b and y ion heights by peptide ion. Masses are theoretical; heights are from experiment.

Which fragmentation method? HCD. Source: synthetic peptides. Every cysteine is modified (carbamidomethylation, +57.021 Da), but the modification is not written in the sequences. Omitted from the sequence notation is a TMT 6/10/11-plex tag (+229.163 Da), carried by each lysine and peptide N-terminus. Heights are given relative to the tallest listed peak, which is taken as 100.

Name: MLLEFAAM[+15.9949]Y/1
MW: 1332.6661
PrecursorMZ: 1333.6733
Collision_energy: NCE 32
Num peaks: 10
329.117 3 y2
361.211 24 b1
400.154 1 y3
474.295 41 b2
587.379 43 b3
716.421 100 b4
863.490 73 b5
934.527 77 b6
1005.564 59 b7
1152.599 6 b8

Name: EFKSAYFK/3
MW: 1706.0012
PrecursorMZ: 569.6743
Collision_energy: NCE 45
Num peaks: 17
359.213 100 b1
376.276 78 y1
432.273 13 b3++
475.789 27 b4++
506.281 45 b2
511.308 35 b5++
523.344 69 y2
592.839 18 b6++
601.371 6 y6++
666.374 4 b7++
674.905 13 y7++
686.407 53 y3
757.445 27 y4
844.477 49 y5
950.571 10 b4
1021.608 8 b5
1184.672 4 b6

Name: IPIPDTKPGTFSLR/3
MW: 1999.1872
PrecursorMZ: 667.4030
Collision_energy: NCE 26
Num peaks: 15
175.119 9 y1
343.254 65 b1
553.391 6 b3
567.845 1 y8++
612.392 23 b7++
618.369 100 y9++
724.409 21 y11++
739.953 2 b10++
765.471 38 b5
777.425 11 y7
780.951 2 y12++
829.477 100 y13++
857.003 3 b12++
913.545 6 b13++
1447.811 2 y11

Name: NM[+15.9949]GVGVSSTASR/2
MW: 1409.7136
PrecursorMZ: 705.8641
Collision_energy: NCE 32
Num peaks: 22
175.119 96 y1
262.151 12 y2
333.188 20 y3
344.213 100 b1
434.236 12 y4
491.249 32 b2
521.268 18 y5
548.270 14 b3
608.300 38 y6
647.338 58 b4
704.360 28 b5
707.368 16 y7
764.390 96 y8
803.428 52 b6
863.458 24 y9
890.460 30 b7
920.480 90 y10
977.492 22 b8
1067.515 28 y11
1078.540 22 b9
1149.577 20 b10
1236.609 36 b11

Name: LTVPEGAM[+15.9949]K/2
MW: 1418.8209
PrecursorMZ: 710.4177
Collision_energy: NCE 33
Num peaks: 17
343.254 57 b1
376.276 21 y1
439.236 8 y6++
444.302 81 b2
523.311 4 y2
543.370 100 b3
594.348 2 y3
640.423 1 b4
651.370 9 y4
769.466 9 b5
780.412 1 y5
826.487 2 b6
877.465 36 y6
897.524 4 b7
976.534 3 y7
1044.560 1 b8
1077.581 7 y8

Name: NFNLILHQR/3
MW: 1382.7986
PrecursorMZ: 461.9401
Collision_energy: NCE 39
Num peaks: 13
175.119 22 y1
220.622 16 y3++
277.164 5 y4++
303.178 16 y2
344.213 37 b1
440.236 39 y3
491.282 45 b2
553.320 70 y4
605.324 100 b3
666.405 20 y5
718.409 34 b4
779.489 4 y6
831.493 5 b5

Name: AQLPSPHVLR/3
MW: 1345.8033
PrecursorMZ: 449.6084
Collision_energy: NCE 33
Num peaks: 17
175.119 15 y1
262.669 24 y4++
288.203 14 y2
301.207 13 b1
311.195 43 y5++
354.711 4 y6++
387.271 26 y3
403.238 8 y7++
429.266 100 b2
480.777 5 b7++
524.330 29 y4
542.350 81 b3
621.383 54 y5
639.403 2 b4
708.415 26 y6
726.435 19 b5
805.468 24 y7

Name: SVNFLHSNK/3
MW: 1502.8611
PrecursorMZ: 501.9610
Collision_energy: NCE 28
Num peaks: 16
317.202 1 b1
357.708 72 y4++
376.276 11 y1
414.250 5 y5++
416.271 3 b2
464.266 46 b6++
487.785 2 y6++
490.319 35 y2
507.782 20 b7++
530.314 31 b3
564.804 4 b8++
577.351 100 y3
677.382 51 b4
714.410 34 y4
790.466 58 b5
827.494 1 y5

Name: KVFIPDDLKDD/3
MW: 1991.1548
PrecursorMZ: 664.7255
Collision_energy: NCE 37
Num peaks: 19
294.218 11 b1++
343.752 29 b2++
417.286 100 b3++
473.828 29 b4++
523.764 5 y7++
579.868 7 b6++
587.428 6 b1
606.330 9 y3
637.381 12 b7++
686.497 5 b2
693.924 1 b8++
719.414 14 y4
833.565 12 b3
834.441 8 y5
946.649 6 b4
949.468 6 y6
1046.520 29 y7
1159.604 3 y8
1306.673 1 y9

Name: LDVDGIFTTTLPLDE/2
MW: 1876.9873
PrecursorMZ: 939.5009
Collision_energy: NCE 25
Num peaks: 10
148.060 2 y1
263.087 5 y2
376.171 2 y3
473.224 100 y4
586.308 8 y5
672.377 7 b4
842.482 6 b6
989.551 4 b7
1292.694 6 b10
1405.778 29 b11